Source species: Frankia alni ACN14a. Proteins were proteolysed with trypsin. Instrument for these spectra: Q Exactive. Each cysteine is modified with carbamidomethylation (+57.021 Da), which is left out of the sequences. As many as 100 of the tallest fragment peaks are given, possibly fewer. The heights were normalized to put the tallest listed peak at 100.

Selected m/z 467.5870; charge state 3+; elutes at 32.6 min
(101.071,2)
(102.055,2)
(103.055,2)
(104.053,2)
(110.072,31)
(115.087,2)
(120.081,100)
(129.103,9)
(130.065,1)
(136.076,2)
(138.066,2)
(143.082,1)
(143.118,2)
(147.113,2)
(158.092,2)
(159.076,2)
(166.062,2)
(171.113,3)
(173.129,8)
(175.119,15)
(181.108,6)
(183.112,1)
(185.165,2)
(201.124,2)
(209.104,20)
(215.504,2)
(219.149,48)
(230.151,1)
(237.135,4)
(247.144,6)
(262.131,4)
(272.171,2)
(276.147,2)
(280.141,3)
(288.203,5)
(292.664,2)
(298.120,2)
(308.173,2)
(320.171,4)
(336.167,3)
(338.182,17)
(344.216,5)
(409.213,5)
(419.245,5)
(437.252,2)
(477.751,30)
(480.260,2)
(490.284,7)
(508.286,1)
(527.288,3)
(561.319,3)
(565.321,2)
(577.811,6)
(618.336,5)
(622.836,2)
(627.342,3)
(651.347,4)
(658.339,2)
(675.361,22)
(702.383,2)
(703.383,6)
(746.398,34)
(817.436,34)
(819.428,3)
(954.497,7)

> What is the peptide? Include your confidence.
1) FVTVHAAGGAAMIR [0.99]

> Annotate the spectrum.
imm F at 120.081, a2 at 219.149, y8 at 746.398, y9 at 817.436, imm H at 110.072, y10^2+ at 477.751, y7 at 675.361, int(HA) at 209.104, y7^2+ at 338.182, y1 at 175.119, int(VT-CO) at 173.129, y10 at 954.497, y4 at 490.284, b2 at 247.144, int(HA-CO) at 181.108, y12^2+ at 577.811, y6 at 618.336, y2 at 288.203, y3 at 419.245, y4-NH3^2+ at 237.135, y13^2+ at 627.342, y11^2+ at 527.288, int(HAA) at 280.141, y5 at 561.319, b5^2+ at 292.664, int(VT) at 201.124, int(VHA) at 308.173, int(AA-CO) at 115.087, int(VTVH) at 437.252, imm M at 104.053, y1-NH3 at 158.092, y7-NH3 at 658.339, int(VT-H2O) at 183.112, int(AA) at 143.082

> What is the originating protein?
Orotidine 5'-phosphate decarboxylase (pyrF, Q0RF82), residues 119 to 132.

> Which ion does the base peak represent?
m/z: 120.081 | Ion: imm F | Description: the immonium ion of phenylalanine

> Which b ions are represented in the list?
b2 and b5.